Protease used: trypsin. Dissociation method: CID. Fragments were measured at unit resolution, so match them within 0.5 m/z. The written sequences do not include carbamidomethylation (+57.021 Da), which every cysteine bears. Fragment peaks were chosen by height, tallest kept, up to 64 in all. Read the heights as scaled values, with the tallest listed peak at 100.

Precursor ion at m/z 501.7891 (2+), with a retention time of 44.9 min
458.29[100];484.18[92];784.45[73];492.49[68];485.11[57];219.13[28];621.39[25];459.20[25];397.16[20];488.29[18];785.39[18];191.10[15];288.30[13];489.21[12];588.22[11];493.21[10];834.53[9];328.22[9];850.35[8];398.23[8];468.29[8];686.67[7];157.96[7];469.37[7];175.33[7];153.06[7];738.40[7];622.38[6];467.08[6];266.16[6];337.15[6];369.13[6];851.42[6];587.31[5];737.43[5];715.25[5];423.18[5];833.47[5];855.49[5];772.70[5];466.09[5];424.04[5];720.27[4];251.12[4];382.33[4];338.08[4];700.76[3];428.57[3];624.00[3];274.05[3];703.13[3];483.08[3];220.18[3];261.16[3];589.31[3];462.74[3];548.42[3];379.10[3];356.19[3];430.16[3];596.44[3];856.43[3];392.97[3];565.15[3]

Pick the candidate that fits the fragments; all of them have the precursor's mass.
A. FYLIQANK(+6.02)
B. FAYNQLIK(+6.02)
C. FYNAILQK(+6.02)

Answer: B

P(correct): 0.99
Peak identities:
153.06 → y1
191.10 → a2
219.13 → b2
266.16 → y2
492.49 → precursor-H2O^2
621.39 → y5
622.38 → y5 13C
720.27 → b6-NH3
737.43 → b6
784.45 → y6
785.39 → y6 13C
833.47 → b7-NH3
850.35 → b7
851.42 → b7 13C
855.49 → y7
856.43 → y7 13C